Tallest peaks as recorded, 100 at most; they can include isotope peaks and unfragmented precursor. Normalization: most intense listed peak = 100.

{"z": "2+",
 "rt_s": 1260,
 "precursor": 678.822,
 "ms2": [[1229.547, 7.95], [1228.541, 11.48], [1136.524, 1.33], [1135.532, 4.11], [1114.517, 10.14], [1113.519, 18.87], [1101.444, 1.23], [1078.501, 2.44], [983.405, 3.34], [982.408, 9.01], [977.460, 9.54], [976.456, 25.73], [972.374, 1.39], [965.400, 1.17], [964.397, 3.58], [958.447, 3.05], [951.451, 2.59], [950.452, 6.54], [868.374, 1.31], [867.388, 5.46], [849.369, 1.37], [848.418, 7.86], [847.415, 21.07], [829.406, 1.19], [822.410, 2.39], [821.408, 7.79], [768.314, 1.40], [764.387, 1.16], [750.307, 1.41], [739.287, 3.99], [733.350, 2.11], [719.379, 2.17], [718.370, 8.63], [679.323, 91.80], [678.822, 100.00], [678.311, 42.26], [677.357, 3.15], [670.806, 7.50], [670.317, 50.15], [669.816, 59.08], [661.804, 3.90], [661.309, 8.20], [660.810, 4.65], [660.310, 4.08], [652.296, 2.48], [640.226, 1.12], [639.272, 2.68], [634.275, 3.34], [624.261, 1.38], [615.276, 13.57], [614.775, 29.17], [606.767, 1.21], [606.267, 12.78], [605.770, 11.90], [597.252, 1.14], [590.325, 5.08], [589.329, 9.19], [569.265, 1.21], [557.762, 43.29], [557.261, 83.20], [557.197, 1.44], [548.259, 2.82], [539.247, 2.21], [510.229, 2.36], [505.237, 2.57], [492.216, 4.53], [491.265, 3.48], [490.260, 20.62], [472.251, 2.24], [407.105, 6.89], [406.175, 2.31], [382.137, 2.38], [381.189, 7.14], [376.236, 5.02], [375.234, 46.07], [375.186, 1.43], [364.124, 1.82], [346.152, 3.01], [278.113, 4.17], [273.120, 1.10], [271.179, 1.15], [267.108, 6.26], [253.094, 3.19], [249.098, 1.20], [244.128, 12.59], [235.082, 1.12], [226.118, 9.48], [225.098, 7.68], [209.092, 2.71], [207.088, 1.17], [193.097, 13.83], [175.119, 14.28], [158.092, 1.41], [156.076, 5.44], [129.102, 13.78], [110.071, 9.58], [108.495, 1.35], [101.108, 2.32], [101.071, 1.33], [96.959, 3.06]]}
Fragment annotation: 101.108 [a1], 110.071 [H immonium], 158.092 [y1-17], 175.119 [y1], 225.098 [internal-N(deam)H-28], 226.118 [b2-18], 244.128 [b2], 249.098 [internal-HE-18], 253.094 [internal-N(deam)H], 267.108 [internal-HE], 271.179 [y2-17], 364.124 [internal-N(deam)HE-18], 375.234 [y3], 376.236 [y3 iso1], 381.189 [b3], 382.137 [internal-N(deam)HE], 472.251 [y4-18], 490.260 [y4], 491.265 [y4 iso1], 492.216 [b4-18], 510.229 [b4], 548.259 [y9-18^2+], 557.261 [y9^2+], 557.762 [y9^2+ iso1], 589.329 [y5], 605.770 [y10-18^2+], 606.267 [y10-17^2+], 606.767 [y10-17^2+ iso1], 614.775 [y10^2+], 615.276 [y10^2+ iso1], 639.272 [b5], 669.816 [p-18^2+], 670.317 [p-18^2+ iso1], 678.822 [p^2+], 679.323 [p^2+ iso1], 718.370 [y6], 719.379 [y6 iso1], 750.307 [b6-18], 768.314 [b6], 829.406 [y7-18], 847.415 [y7], 848.418 [y7 iso1], 849.369 [b7-18], 867.388 [b7], 958.447 [y8-18], 964.397 [b8-18], 965.400 [b8-18 iso1], 976.456 [y8], 977.460 [y8 iso1], 982.408 [b8], 983.405 [b8 iso1], 1113.519 [y9], 1114.517 [y9 iso1], 1228.541 [y10], 1229.547 [y10 iso1]
Leading candidate: KN(deam)HEEEVN(deam)SLR
ID confidence: 99%
Modified residues: deamidation on N2 and deamidation on N8
Formula: C55H89N17O23
Calculated mass: 1355.6317 Da
Share of listed intensity explained: 81%

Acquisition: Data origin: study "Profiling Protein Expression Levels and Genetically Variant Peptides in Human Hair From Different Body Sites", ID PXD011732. The sample comes from Homo sapiens. Enzyme used for proteolysis: trypsin. How were the spectra acquired? On Q Exactive, using HCD.